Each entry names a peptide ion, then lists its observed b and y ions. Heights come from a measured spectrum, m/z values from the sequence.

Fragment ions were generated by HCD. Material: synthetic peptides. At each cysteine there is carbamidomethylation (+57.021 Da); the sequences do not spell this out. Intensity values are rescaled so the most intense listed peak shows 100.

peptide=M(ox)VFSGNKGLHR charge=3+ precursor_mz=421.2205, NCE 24
175.1190	7	y1
241.6453	5	y4(2+)
247.1111	9	b2
305.6928	2	y5(2+)
312.1779	5	y2
362.7143	2	y6(2+)
391.2250	10	y7(2+)
394.1795	3	b3
425.2619	3	y3
434.7410	37	y8(2+)
482.2834	20	y4
508.2752	100	y9(2+)
557.8094	14	y10(2+)
610.3784	2	y5
781.4427	2	y7
868.4748	1	y8

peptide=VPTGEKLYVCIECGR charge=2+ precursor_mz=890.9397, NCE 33
175.1190	6	y1
197.1284	13	b2
232.1404	4	y2
298.1761	6	b3
355.1976	5	b4
392.1711	15	y3
484.2402	17	b5
521.2137	14	y4
612.3351	16	b6
634.2977	9	y5
649.3232	11	y10(2+)
725.4192	14	b7
742.3552	10	y12(2+)
792.8791	13	y13(2+)
794.3284	43	y6
841.4055	96	y14(2+)
888.4825	16	b8
893.3968	47	y7
987.5510	5	b9
1056.4601	100	y8
1169.5442	78	y9
1297.6392	28	y10
1426.6818	5	y11
1483.7032	21	y12
1584.7509	30	y13
1681.8036	3	y14

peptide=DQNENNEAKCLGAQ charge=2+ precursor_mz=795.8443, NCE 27
147.0764	100	y1
218.1135	37	y2
244.0928	42	b2
275.1350	36	y3
358.1357	19	b3
388.2191	11	y4
487.1783	15	b4
548.2497	13	y5
601.2213	7	b5
602.2384	6	b10(2+)
658.7804	2	b11(2+)
674.3015	5	y12(2+)
676.3447	26	y6
687.2911	6	b12(2+)
715.2642	6	b6
722.8097	8	b13(2+)
738.3308	1	y13(2+)
747.3818	29	y7
876.4244	13	y8
915.3439	7	b8
990.4673	14	y9
1043.4388	2	b9
1104.5103	20	y10
1203.4695	8	b10
1233.5529	6	y11
1316.5536	15	b11
1347.5957	7	y12
1373.5751	4	b12
1444.6122	5	b13

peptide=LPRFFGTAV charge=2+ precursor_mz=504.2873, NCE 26
118.0863	48	y1
189.1234	55	y2
211.1441	2	b2
290.1711	2	y3
347.1925	2	y4
359.7054	1	b6(2+)
367.2452	4	b3
410.2292	13	b7(2+)
445.7478	15	b8(2+)
447.7452	10	y8(2+)
514.3137	4	b4
661.3820	15	b5
718.4035	19	b6
797.4304	8	y7
819.4512	94	b7
890.4883	100	b8
894.4832	23	y8

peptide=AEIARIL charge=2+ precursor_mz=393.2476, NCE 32
132.1019	5	y1
201.0870	31	b2
401.2871	9	y3
472.3242	78	y4
541.3093	4	b5
585.4083	100	y5
714.4509	9	y6

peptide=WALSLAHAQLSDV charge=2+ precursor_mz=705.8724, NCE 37
118.0863	17	y1
233.1132	33	y2
258.1237	100	b2
320.1452	9	y3
371.2078	11	b3
425.7321	5	b8(2+)
433.2293	3	y4
458.2398	5	b4
561.2878	2	y5
571.3239	2	b5
632.3250	2	y6
642.3610	2	b6
769.3839	14	y7
779.4199	7	b7
840.4210	7	y8
850.4570	10	b8
953.5051	3	y9
978.5156	12	b9
1040.5371	8	y10
1091.5996	3	b10
1153.6212	8	y11
1178.6317	1	b11
1224.6583	4	y12
1293.6586	2	b12

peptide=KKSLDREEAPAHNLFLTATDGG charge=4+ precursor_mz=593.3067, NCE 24
129.1022	16	b2(2+)
133.0608	86	y2
248.0877	39	y3
349.1354	18	y4
420.1725	5	y5
492.9233	11	b13(3+)
493.7669	4	b8(2+)
529.2855	5	b9(2+)
530.6180	21	b14(3+)
579.6408	52	b15(3+)
613.3304	4	b11(2+)
617.3355	77	b16(3+)
651.0181	93	b17(3+)
674.6971	66	b18(3+)
681.8599	5	b12(2+)
708.3796	54	b19(3+)
738.8813	5	b13(2+)
746.7220	100	b20(3+)
765.7291	4	b21(3+)
795.4233	12	b14(2+)
868.9576	16	b15(2+)
925.4996	20	b16(2+)
976.0234	4	b17(2+)
1011.5420	9	b18(2+)

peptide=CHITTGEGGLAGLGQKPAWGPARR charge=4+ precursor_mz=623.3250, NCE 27
175.1190	7	y1
298.0968	21	b2
411.1809	17	b3
428.6845	10	b8(2+)
446.2581	3	y12(3+)
455.7539	7	y8(2+)
457.1953	14	b9(2+)
465.2652	17	y13(3+)
488.9443	38	y14(3+)
513.7373	14	b10(2+)
519.8014	7	y9(2+)
526.6390	10	y15(3+)
545.6461	3	y16(3+)
549.2559	7	b11(2+)
564.6533	14	y17(3+)
577.7666	3	b12(2+)
583.8307	7	y10(2+)
612.3414	66	y11(2+)
660.3572	10	y20(3+)
668.8835	14	y12(2+)
694.0397	14	y21(3+)
697.3942	100	y13(2+)
720.6934	3	b22(3+)
731.7344	7	y22(3+)
732.9128	90	y14(2+)
777.4207	7	y23(3+)
789.4548	10	y15(2+)
799.3403	7	b7
817.9655	7	y16(2+)
846.4763	14	y17(2+)
856.3618	3	b8
913.3832	45	b9
939.5083	7	y19(2+)
1026.4673	7	b10
1040.5559	3	y21(2+)
1154.5259	7	b12

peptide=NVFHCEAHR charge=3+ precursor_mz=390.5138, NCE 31
156.5926	6	y2(2+)
175.1190	42	y1
192.1111	5	y3(2+)
214.1186	6	b2
312.1779	18	y2
336.6477	8	y5(2+)
383.2150	26	y3
405.1772	79	y6(2+)
478.7114	19	y7(2+)
512.2576	27	y4
658.2766	1	b5
672.2882	100	y5
809.3471	9	y6

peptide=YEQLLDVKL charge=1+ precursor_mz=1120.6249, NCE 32
260.1969	20	y2
293.1132	19	b2
359.2653	17	y3
421.1718	100	b3
474.2922	16	y4
534.2559	52	b4
587.3763	9	y5
647.3399	14	b5
762.3668	46	b6
861.4352	18	b7

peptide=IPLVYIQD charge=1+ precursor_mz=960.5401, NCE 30
211.1441	82	b2
262.1034	34	y2
324.2282	63	b3
375.1874	12	y3
423.2966	75	b4
538.2507	6	y4
586.3599	100	b5
637.3192	3	y5
699.4440	22	b6
827.5026	6	b7
847.4560	8	y7

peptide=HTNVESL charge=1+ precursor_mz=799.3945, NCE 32
132.1019	3	y1
239.1139	100	b2
348.1765	8	y3
353.1568	40	b3
452.2252	59	b4
581.2678	61	b5
668.2998	21	b6